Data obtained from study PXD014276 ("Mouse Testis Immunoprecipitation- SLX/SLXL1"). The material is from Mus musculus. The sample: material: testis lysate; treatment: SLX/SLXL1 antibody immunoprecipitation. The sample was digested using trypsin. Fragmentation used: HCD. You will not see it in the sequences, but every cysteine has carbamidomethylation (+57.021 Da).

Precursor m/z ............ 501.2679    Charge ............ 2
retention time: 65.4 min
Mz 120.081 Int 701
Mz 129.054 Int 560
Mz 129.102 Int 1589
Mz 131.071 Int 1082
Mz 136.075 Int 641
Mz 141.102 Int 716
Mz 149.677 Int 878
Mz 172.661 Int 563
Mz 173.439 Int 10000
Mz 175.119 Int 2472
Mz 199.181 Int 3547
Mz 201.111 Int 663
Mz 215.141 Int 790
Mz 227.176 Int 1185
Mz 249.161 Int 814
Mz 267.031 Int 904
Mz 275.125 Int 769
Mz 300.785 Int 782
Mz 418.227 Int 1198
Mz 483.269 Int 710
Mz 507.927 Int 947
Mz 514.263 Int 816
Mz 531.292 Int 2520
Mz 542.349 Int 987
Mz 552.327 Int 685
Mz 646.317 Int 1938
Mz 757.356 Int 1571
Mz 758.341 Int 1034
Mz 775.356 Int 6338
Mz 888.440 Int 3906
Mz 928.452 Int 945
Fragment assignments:
175.12  y1 +R
531.29  y4 +QLD
646.32  y5 +D
775.36  y6 +E
888.44  y7 +L
227.18  b2 +IL
514.26  y4-NH3
757.36  y6-H2O
758.34  y6-NH3
199.18  a2
Match: ILEDQLDR (0.99)
PTMs: none; Backbone bonds with an ion: 5 of 7; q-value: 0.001; From protein: Outer dynein arm-docking complex subunit 1 (Odad1, Q3UX62); Residues: 118-125; Species: Mus musculus; Neutral mass: 1000.521 Da; Order not fixed by the main ion series: Q5-D7